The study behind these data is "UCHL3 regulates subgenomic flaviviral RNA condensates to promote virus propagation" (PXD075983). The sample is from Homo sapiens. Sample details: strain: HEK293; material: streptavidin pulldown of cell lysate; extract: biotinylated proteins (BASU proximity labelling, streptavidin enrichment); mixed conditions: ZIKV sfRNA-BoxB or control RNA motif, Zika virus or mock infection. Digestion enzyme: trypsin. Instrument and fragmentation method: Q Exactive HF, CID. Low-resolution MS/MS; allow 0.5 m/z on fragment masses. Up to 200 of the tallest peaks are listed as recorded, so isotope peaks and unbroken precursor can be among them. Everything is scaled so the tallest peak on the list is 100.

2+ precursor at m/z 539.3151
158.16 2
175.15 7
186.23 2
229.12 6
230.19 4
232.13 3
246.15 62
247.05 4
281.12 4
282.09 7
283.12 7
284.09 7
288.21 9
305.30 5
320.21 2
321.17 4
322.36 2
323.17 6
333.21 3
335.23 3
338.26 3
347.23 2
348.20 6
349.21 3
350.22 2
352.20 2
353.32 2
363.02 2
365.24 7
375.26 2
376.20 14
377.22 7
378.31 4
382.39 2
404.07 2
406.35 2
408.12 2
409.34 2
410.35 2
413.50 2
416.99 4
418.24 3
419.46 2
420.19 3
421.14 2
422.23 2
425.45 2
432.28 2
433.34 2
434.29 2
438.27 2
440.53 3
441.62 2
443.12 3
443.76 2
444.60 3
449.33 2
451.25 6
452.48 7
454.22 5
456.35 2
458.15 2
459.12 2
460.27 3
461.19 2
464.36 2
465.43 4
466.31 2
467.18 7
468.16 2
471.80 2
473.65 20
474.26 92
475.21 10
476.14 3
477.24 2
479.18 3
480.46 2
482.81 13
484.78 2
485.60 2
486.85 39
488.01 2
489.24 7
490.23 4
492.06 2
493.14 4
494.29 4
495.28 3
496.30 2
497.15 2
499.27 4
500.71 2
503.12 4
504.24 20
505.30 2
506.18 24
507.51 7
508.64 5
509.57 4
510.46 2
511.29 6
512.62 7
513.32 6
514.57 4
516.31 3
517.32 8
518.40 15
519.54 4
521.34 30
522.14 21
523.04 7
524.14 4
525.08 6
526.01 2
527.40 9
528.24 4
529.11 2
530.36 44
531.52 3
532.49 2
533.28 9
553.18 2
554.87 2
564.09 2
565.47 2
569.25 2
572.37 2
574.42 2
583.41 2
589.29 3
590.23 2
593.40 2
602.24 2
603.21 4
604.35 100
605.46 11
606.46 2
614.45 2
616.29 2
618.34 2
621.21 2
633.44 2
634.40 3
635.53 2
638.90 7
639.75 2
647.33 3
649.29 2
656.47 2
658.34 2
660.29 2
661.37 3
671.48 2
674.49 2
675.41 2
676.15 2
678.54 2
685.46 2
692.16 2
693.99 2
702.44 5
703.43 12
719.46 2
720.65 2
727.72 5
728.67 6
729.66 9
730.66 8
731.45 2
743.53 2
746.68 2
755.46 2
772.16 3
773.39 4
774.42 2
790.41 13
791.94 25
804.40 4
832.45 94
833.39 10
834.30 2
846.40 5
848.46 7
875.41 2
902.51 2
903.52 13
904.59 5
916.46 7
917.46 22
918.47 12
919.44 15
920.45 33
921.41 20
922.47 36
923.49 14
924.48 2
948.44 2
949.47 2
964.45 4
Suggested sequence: (+304.21)-ALDVEAR
Match confidence: 95%
Lower-ranked matches: none in contention
Mods: a TMTpro tag on the N-terminus | Molecular formula: C40[13C]7H81N11[15N]2O15 | Calculated monoisotopic mass: 1076.6151 Da | Intensity explained: 35% | Bonds covered: 6 of 6 | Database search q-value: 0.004 | Protein: Centriolar coiled-coil protein of 110 kDa (CCP110, O43303) | Protein's organism: Homo sapiens | Order not shown by the fragments: none
What each peak is: 175.15 y_1, 246.15 y_2, 375.26 y_3, 474.26 y_4, 589.29 y_5, 702.44 y_6, 376.20 b_1, 489.24 b_2, 604.35 b_3, 703.43 b_4, 832.45 b_5, 903.52 b_6, 348.20 a_1, 530.36 prec-H2O²⁺, 475.21 y_4+i, 605.46 b_3+i, 833.39 b_5+i, 904.59 b_6+i